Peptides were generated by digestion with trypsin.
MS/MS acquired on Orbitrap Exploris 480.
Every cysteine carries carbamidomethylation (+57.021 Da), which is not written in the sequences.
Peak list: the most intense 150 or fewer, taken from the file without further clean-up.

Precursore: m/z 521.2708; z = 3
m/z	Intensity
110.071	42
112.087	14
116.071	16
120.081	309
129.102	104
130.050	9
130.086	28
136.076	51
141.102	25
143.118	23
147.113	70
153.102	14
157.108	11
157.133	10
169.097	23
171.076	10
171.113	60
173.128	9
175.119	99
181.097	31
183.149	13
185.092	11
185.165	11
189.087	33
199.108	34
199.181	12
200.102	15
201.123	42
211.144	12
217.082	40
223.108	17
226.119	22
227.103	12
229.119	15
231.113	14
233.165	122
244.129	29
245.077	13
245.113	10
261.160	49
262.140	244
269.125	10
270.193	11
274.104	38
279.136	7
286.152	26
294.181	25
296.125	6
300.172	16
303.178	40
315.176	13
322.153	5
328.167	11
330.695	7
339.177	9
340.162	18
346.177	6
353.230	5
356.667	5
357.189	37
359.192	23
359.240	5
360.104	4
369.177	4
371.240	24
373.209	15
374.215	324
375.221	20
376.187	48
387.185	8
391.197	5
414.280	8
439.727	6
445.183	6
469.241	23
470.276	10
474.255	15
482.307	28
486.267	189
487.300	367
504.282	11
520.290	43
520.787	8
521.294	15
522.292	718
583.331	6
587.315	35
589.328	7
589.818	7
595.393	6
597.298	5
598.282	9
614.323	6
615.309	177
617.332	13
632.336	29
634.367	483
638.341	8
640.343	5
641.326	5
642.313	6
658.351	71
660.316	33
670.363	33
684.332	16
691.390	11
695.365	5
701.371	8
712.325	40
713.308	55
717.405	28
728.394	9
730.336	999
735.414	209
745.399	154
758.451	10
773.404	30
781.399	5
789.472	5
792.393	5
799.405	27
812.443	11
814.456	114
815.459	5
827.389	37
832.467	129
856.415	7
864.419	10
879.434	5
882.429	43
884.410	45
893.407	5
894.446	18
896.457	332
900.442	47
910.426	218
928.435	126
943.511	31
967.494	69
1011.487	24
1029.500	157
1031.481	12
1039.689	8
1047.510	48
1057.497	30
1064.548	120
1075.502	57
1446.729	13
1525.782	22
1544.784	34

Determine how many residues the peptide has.
13 amino acid residues.

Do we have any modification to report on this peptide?
None.

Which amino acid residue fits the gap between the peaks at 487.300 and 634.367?
gap=147.067; residue=phenylalanine (F); residue mass=147.068

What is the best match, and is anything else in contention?
RLTDEDPTFIAQR (99%)

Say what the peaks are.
[(112.087, "immonium R-NH3"), (120.081, "immonium F"), (157.108, "y(1)-H2O"), (171.113, "internal PT-CO"), (175.119, "y(1)"), (181.097, "internal PT-H2O"), (189.087, "internal TD-CO"), (199.108, "internal PT"), (200.102, "internal AQ"), (217.082, "internal TD"), (233.165, "internal FI-CO"), (245.077, "internal DE"), (261.160, "internal FI"), (270.193, "b(2)"), (286.152, "y(2)-NH3"), (303.178, "y(2)"), (328.167, "internal PTF-H2O"), (346.177, "internal PTF"), (353.230, "b(3)-H2O"), (356.667, "b(6)-H2O²⁺"), (357.189, "y(3)-NH3"), (360.104, "internal DED"), (371.240, "b(3)"), (374.215, "y(3)"), (375.221, "y(3) iso1"), (469.241, "b(4)-NH3"), (470.276, "y(4)-NH3"), (474.255, "y(8)²⁺"), (486.267, "b(4)"), (487.300, "y(4)"), (587.315, "a(5)"), (597.298, "b(5)-H2O"), (598.282, "b(5)-NH3"), (615.309, "b(5)"), (634.367, "y(5)"), (658.351, "internal PTFIAQ"), (712.325, "b(6)-H2O"), (713.308, "b(6)-NH3"), (717.405, "y(6)-H2O"), (730.336, "b(6)"), (735.414, "y(6)"), (781.399, "prec²⁺"), (814.456, "y(7)-H2O"), (815.459, "y(7)-H2O iso1"), (827.389, "b(7)"), (832.467, "y(7)"), (900.442, "a(8)"), (910.426, "b(8)-H2O"), (928.435, "b(8)"), (1047.510, "a(9)"), (1057.497, "b(9)-H2O"), (1075.502, "b(9)")]